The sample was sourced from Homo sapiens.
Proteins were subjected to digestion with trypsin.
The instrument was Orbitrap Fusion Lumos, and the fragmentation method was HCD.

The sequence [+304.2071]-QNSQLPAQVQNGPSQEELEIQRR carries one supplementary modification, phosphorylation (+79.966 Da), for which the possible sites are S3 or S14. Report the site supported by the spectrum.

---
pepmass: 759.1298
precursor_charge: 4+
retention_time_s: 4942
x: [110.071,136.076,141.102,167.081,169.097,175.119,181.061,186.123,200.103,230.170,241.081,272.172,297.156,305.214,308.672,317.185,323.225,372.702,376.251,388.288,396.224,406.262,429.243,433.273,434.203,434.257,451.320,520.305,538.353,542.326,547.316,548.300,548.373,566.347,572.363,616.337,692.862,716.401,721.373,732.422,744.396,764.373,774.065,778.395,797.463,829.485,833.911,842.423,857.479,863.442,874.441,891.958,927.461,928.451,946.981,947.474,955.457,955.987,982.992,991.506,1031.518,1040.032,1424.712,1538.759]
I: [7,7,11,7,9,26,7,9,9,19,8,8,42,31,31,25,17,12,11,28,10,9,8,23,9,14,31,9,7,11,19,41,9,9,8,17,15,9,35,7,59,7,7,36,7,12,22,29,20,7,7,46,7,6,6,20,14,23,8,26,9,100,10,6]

Modified at S3: [+304.2071]-QNS[+79.9663]QLPAQVQNGPSQEELEIQRR. Ion(s) y13^2 at 778.395, y15^2 at 891.958 and y18^2 at 1040.032: match for S3, no match for S14.

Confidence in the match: very strong
Interpreted peaks:
y1: 175.119
y4: 572.363
y11^2: 692.862
y12^2: 721.373
y13^2: 778.395
y14^2: 842.423
y15^2: 891.958
y16^2: 955.987
y17^2: 991.506
y18^2: 1040.032
y20^3: 774.065
b1: 433.273
b2: 547.316
b5: 955.457
y6-NH3: 797.463
y12-NH3: 1424.712
y13-NH3: 1538.759
y14-NH3^2: 833.911
y16-H2O^2: 946.981
y16-NH3^2: 947.474
y17-NH3^2: 982.992
y18-NH3^2: 1031.518
b3-H3PO4: 616.337
b4-H3PO4: 744.396
b5-H3PO4: 857.479
a5: 927.461
internal PA-CO: 141.102
internal PA: 169.097
internal AQ: 200.103
internal PAQ: 297.156
internal PAQV: 396.224
whole tag: 305.214